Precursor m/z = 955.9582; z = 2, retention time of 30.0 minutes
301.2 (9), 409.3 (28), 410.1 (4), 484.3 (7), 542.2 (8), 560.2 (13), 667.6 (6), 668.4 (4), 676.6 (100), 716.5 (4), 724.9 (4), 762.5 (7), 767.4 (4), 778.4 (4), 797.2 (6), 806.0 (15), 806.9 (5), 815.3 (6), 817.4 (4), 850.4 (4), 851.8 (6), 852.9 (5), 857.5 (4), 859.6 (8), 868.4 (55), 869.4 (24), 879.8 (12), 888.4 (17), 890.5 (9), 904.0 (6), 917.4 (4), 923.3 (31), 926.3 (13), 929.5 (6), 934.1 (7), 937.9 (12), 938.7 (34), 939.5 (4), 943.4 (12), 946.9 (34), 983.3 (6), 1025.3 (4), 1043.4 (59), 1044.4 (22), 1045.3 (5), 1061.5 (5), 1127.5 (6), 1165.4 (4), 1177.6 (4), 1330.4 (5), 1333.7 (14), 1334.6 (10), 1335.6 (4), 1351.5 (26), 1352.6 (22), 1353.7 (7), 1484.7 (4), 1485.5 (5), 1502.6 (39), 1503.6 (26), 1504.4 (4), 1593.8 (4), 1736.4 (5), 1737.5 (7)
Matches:
1. YHSGDVRLDTVGSDAYR: 0.99
Modifications: none | Error: +5.2 ppm | Bonds covered: 9 of 16 | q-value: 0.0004 | Species: Homo sapiens | Observed mass: 1909.902 Da
Fragment ions:
301.2 9 b2
409.3 28 y3
410.1 4 y3 13C
484.3 7 unknown
542.2 8 b5-H2O
560.2 13 b5
667.6 6 unknown
668.4 4 y6
676.6 100 y12++
716.5 4 unknown
724.9 4 unknown
762.5 7 y14++
767.4 4 y7
778.4 4 unknown
797.2 6 unknown
806.0 15 y15++
806.9 5 unknown
815.3 6 b7
817.4 4 unknown
850.4 4 y8-H2O
851.8 6 unknown
852.9 5 unknown
857.5 4 unknown
859.6 8 unknown
868.4 55 y8
869.4 24 y8 13C
879.8 12 unknown
888.4 17 unknown
890.5 9 unknown
904.0 6 unknown
917.4 4 unknown
923.3 31 unknown
926.3 13 unknown
929.5 6 unknown
934.1 7 unknown
937.9 12 unknown
938.7 34 unknown
939.5 4 unknown
943.4 12 unknown
946.9 34 prec-H2O++
983.3 6 y9
1025.3 4 b9-H2O
1043.4 59 b9
1044.4 22 b9 13C
1045.3 5 unknown
1061.5 5 unknown
1127.5 6 b10-NH3
1165.4 4 unknown
1177.6 4 unknown
1330.4 5 unknown
1333.7 14 y12-H2O
1334.6 10 y12-H2O 13C
1335.6 4 unknown
1351.5 26 y12
1352.6 22 y12 13C
1353.7 7 unknown
1484.7 4 b14-H2O
1485.5 5 b14-NH3
1502.6 39 b14
1503.6 26 b14 13C
1504.4 4 unknown
1593.8 4 y15-NH3
1736.4 5 unknown
1737.5 7 unknown

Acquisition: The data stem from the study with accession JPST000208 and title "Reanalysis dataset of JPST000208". The material is from Homo sapiens. Experimental condition: material: cultured cells; health: colorectal cancer; mixed cell lines: SW480 (non-metastatic) and SW620 (metastatic). Proteolytic enzyme: trypsin. MS used: LTQ Orbitrap Velos. Fragment masses are of low resolution, good to about 0.5 m/z.